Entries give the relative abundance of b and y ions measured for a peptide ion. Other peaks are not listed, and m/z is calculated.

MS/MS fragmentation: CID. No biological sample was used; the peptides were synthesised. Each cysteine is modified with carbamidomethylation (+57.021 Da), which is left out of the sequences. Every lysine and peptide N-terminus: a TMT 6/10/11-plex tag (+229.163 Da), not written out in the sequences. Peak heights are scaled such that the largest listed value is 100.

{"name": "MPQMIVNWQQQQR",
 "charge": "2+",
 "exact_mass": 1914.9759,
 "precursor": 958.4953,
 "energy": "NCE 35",
 "mz_array": [361.21, 431.24, 458.26, 559.29, 586.32, 665.84, 687.35, 717.36, 778.39, 830.45, 873.43, 929.52, 987.48, 1043.56, 1086.54, 1199.63, 1229.64, 1330.67, 1357.70, 1458.73, 1485.75, 1555.78, 1613.81, 1741.87],
 "intensity_array": [26, 2, 4, 6, 8, 1, 8, 18, 19, 23, 14, 20, 28, 9, 25, 15, 6, 13, 7, 6, 4, 100, 2, 6],
 "ann": ["b1", "y3", "b2", "y4", "b3", "y10²⁺", "y5", "b4", "y12²⁺", "b5", "y6", "b6", "y7", "b7", "y8", "y9", "b8", "y10", "b9", "y11", "b10", "y12", "b11", "b12"]}

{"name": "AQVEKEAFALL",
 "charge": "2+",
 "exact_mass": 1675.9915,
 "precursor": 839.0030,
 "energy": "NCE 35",
 "mz_array": [301.21, 429.27, 507.82, 528.33, 572.34, 607.86, 657.38, 681.40, 716.91, 773.46, 1014.63, 1020.63, 1143.68, 1149.67, 1214.71, 1248.74, 1361.78, 1376.80],
 "intensity_array": [2, 4, 4, 3, 23, 28, 7, 54, 100, 72, 2, 5, 2, 4, 2, 3, 1, 2],
 "ann": ["b1", "b2", "b5²⁺", "b3", "b6²⁺", "b7²⁺", "b4", "b8²⁺", "b9²⁺", "b10²⁺", "b5", "y7", "b6", "y8", "b7", "y9", "b8", "y10"]}

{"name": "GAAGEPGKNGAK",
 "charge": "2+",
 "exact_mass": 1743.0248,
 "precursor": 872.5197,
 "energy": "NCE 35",
 "mz_array": [287.19, 376.28, 486.29, 504.33, 516.83, 563.83, 618.38, 712.38, 975.64, 1126.66, 1129.71, 1240.70, 1368.76, 1386.81],
 "intensity_array": [3, 31, 4, 32, 16, 3, 100, 1, 3, 35, 3, 26, 24, 7],
 "ann": ["b1", "y1", "b4", "y3", "y6²⁺", "b8²⁺", "y4", "b6", "y5", "b8", "y7", "b9", "b11", "y10"]}